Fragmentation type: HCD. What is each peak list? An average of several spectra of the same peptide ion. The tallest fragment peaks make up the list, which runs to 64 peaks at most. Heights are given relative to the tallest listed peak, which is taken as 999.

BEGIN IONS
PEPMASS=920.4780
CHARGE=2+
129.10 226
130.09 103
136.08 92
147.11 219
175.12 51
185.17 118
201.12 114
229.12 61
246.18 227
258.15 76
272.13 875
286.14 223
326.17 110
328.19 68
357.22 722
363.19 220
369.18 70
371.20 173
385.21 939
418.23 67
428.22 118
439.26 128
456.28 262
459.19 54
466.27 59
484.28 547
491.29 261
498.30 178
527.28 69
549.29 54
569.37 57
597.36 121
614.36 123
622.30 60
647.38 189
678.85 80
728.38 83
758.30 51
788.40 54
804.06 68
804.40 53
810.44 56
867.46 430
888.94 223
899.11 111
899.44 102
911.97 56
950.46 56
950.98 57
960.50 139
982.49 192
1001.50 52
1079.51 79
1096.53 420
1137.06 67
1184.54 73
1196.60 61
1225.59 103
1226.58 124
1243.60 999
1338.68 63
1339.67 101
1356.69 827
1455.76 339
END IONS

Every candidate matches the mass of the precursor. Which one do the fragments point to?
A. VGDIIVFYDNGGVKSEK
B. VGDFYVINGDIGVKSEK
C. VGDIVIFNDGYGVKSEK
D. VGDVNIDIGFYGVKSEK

Final answer: C, VGDIVIFNDGYGVKSEK. The b and y ions that match come to 13 for A, 5 for B, 18 for C and 7 for D.

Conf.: very high, 99%
Fragment matches: 147.11 y1+, 363.19 y3+, 491.29 y4+, 647.38 y6+, 810.44 y7+, 867.46 y8+, 982.49 y9+, 1096.53 y10+, 1243.60 y11+, 622.30 y11++, 1356.69 y12+, 678.85 y12++, 1455.76 y13+, 728.38 y13++, 272.13 b3+, 385.21 b4+, 484.28 b5+, 597.36 b6+, 130.09 y1-NH3+, 258.15 y2-H2O+, 1079.51 y10-NH3+, 1225.59 y11-H2O+, 1226.58 y11-NH3+, 1338.68 y12-H2O+, 1339.67 y12-NH3+, 466.27 b5-H2O+, 129.10 a2+, 357.22 a4+, 456.28 a5+, 569.37 a6+, 911.97 precursor-NH3++, 201.12 DI-CO internal, 229.12 DI internal, 286.14 GDI internal, 328.19 DIV internal, 136.08 Imm-Y